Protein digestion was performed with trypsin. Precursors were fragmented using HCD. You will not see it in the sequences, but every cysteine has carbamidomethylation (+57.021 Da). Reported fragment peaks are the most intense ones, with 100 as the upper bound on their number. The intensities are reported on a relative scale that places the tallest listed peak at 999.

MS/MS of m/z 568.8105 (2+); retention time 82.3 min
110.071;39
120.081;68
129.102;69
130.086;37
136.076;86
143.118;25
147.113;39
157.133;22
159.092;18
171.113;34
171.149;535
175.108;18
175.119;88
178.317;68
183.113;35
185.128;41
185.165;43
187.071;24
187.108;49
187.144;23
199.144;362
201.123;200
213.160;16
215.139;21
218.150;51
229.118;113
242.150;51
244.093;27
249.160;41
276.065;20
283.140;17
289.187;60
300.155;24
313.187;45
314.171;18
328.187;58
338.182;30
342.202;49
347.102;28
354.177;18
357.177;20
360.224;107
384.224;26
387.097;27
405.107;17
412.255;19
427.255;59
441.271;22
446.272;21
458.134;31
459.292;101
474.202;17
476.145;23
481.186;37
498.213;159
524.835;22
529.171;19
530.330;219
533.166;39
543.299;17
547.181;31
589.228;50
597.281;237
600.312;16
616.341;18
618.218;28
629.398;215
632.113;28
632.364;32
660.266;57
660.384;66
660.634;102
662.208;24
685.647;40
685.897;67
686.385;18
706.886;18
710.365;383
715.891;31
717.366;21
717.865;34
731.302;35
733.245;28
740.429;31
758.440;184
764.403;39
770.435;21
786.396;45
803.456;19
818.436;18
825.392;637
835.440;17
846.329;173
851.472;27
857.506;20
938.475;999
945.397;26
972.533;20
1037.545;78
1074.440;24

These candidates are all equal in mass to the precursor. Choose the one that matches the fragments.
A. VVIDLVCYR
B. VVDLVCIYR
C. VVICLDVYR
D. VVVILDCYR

Answer: A
Matched b and y ion counts: 10 for A, 8 for B, 6 for C and 6 for D.

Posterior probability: 99%
Assignments:
136.076	imm. Y
171.149	a2
175.119	y1
185.165	int(VI-CO)
199.144	b2
201.123	int(ID-CO)
213.160	int(VI)
229.118	int(ID)
328.187	int(VID)
338.182	y2
342.202	int(IDL)
427.255	b4
441.271	int(VIDL)
481.186	y3-NH3
498.213	y3
597.281	y4
710.365	y5
825.392	y6
938.475	y7
1037.545	y8